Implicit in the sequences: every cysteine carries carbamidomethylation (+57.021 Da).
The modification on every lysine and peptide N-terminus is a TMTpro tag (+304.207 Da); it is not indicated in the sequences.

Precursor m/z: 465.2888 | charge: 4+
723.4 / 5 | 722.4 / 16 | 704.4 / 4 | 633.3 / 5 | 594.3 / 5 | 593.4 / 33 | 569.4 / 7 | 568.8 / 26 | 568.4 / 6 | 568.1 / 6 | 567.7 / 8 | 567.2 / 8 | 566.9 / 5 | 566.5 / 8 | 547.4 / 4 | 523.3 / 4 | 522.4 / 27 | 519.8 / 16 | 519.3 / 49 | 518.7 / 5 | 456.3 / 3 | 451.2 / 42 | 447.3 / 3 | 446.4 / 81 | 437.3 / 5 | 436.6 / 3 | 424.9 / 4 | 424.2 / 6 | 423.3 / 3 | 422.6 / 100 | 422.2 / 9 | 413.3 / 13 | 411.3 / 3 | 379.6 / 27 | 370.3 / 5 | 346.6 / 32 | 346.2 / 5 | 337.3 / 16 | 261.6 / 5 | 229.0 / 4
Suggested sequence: KYHVEAAK
Match confidence: very strong, 99%
Mods: only the fixed ones
Chemical formula: C67[13C]21H143N15[15N]6O21
Theoretical neutral mass: 1857.1294 Da
Precursor mass error: -1.8 ppm
Intensity explained: 68%
Cleavages seen: 5 of 7
Taxon: Streptomyces formicae
Observed mass: 1857.126 Da
Residues whose order the peaks leave open: K1-H3
Annotated peaks:
723.4 / 5 y4 isotope | 722.4 / 16 y4 | 704.4 / 4 ? | 633.3 / 5 ? | 594.3 / 5 y3 isotope | 593.4 / 33 y3 | 569.4 / 7 ? | 568.8 / 26 b4^2 | 568.4 / 6 ? | 568.1 / 6 ? | 567.7 / 8 ? | 567.2 / 8 ? | 566.9 / 5 ? | 566.5 / 8 ? | 547.4 / 4 ? | 523.3 / 4 y2 isotope | 522.4 / 27 y2 | 519.8 / 16 ? | 519.3 / 49 b3^2 | 518.7 / 5 ? | 456.3 / 3 ? | 451.2 / 42 y1 | 447.3 / 3 ? | 446.4 / 81 b6^3 | 437.3 / 5 ? | 436.6 / 3 ? | 424.9 / 4 ? | 424.2 / 6 ? | 423.3 / 3 ? | 422.6 / 100 b5^3 | 422.2 / 9 ? | 413.3 / 13 ? | 411.3 / 3 y5^2 | 379.6 / 27 b4^3 | 370.3 / 5 ? | 346.6 / 32 ? | 346.2 / 5 ? | 337.3 / 16 ? | 261.6 / 5 ? | 229.0 / 4 ?

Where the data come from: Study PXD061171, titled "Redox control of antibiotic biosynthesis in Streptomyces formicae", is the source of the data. Source organism: Streptomyces formicae. Digestion of the proteins employed trypsin. Acquisition details: instrument Orbitrap Eclipse, fragmentation CID. Expect fragment mass errors of up to 0.5 m/z.